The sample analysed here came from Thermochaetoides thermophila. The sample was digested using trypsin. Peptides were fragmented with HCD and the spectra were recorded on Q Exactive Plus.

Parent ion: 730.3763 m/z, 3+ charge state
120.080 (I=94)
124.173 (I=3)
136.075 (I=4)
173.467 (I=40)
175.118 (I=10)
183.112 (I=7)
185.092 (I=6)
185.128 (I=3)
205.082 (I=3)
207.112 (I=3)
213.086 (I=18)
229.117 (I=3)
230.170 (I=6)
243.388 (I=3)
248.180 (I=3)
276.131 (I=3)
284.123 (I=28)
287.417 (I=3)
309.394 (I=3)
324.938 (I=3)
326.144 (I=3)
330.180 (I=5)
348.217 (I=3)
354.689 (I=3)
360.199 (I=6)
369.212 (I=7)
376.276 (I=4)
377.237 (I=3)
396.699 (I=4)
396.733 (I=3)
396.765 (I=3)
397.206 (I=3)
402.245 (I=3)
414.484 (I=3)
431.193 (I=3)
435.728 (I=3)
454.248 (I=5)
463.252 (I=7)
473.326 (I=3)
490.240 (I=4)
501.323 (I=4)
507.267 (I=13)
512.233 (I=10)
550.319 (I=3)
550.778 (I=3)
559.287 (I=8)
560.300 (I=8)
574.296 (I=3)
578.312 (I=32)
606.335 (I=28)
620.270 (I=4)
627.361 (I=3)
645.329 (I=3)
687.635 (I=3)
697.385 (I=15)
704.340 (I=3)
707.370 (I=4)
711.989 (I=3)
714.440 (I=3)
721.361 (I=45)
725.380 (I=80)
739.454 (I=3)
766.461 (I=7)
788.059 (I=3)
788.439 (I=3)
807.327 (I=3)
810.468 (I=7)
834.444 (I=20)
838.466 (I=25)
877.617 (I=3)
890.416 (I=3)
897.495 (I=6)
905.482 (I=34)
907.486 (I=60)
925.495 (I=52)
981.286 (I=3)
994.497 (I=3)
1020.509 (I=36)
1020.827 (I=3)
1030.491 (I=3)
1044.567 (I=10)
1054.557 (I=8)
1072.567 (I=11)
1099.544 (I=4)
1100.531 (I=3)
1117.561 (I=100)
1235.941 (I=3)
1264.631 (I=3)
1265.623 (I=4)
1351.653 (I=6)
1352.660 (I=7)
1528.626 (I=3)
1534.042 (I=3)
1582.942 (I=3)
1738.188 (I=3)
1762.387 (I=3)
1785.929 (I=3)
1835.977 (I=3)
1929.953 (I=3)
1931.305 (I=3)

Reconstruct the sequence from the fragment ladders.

From precursor m/z 730.3763 and charge 3+, the neutral mass comes to 2188.107 Da.

Start at 19.018 (water plus a proton) and follow the y series from the C-terminus:
y1 175.118: +156.100 = R
y3 360.199: +185.081 = maybe A + N, or G + Q; order not shown
y4 507.267: +147.068 = F
y5 606.335: +99.068 = V
y6 721.361: +115.026 = D
y7 834.444: +113.083 = L/I
y8 905.482: +71.038 = A
y9 1020.509: +115.027 = D
y10 1117.561: +97.052 = P
y11 1264.631: +147.070 = F
y12 1351.653: +87.022 = S
Mass difference, last y ion to MH+: 837.46 = a gap that this step does not resolve

Take a proton (1.007) as the start and read the b series from the N-terminus:
b1 377.237: +376.230 = F with the terminal +229.16
b? 578.312: +201.075 = maybe N + S; order not shown
b? 725.380: +147.068 = F
b? 838.466: +113.086 = L/I
b? 925.495: +87.029 = S
b? 1072.567: +147.072 = F

These singly charged ions give only part of the sequence: (+229.16)-F[201.075]FLSFPDALDVF[185.081]R. Leu and Ile weigh the same, so both are written L.

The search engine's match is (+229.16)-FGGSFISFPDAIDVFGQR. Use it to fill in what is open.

- GGS: calculated 201.075, observed 201.075
- GQ: calculated 185.080, observed 185.081
The whole peptide comes to 2188.116 Da, against 2188.107 measured.

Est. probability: 99%
Fragment matches: y(1) at 175.12; y(3) at 360.20; y(4) at 507.27; y(5) at 606.34; y(6) at 721.36; y(7) at 834.44; y(8) at 905.48; y(9) at 1020.51; y(10) at 1117.56; y(10)++ at 559.29; y(11) at 1264.63; y(12) at 1351.65; b(1) at 377.24; b(4) at 578.31; b(5) at 725.38; b(6) at 838.47; b(7) at 925.50; b(8) at 1072.57; y(4)-NH3 at 490.24; y(6)-NH3 at 704.34; y(10)-H2O at 1099.54; y(10)-NH3 at 1100.53; b(4)-H2O at 560.30; b(5)-H2O at 707.37; b(7)-H2O at 907.49; b(8)-H2O at 1054.56; a(4) at 550.32; a(5) at 697.39; a(6) at 810.47; a(7) at 897.50; a(8) at 1044.57; int(PD-CO) at 185.09; int(AI) at 185.13; int(PD) at 213.09; int(ID) at 229.12; int(PDA) at 284.12; int(PDAI) at 397.21; int(FPDA) at 431.19; int(PDAID) at 512.23; imm(F) at 120.08; whole tag at 230.17; y(11) M+1 at 1265.62; y(12) M+1 at 1352.66